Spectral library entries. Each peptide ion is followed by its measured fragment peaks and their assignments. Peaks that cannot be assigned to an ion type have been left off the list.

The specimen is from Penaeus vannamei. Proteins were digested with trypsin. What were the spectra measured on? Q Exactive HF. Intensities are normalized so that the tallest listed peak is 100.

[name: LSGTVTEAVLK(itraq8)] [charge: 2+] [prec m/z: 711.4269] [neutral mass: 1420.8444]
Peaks
451.315|100 = y1
564.400|64 = y2
964.596|40 = y6
734.507|32 = y4
341.182|30 = b4-H2O
663.469|27 = y3
201.123|22 = b2
863.549|17 = y5
240.134|14 = b3-H2O
173.128|14 = a2
359.192|13 = b4
Confidence in the match: 0.99

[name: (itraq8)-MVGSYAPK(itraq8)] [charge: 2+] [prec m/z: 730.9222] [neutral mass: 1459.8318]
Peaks
436.250|100 = b1
548.370|88 = y2
451.315|60 = y1
913.478|43 = b6
842.438|26 = b5
782.458|20 = y4
408.257|19 = a1
Confidence in the match: 0.98

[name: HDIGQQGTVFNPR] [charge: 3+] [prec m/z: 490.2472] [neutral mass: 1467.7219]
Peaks
110.071|100 = imm(H)
175.119|61 = y1
533.283|47 = y4
101.071|21 = imm(Q)
423.198|19 = b4
272.172|19 = y2
632.351|19 = y5
255.144|18 = y2-NH3
551.255|17 = b5
386.215|17 = y3
366.177|16 = b3
Confidence in the match: 0.99

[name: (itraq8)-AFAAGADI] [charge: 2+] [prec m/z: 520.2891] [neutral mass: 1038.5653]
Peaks
594.353|100 = b3
376.246|94 = b1
523.315|76 = b2
247.128|75 = y2
722.411|72 = b5
132.102|67 = y1
665.391|35 = b4
908.471|32 = b7
Confidence in the match: 0.99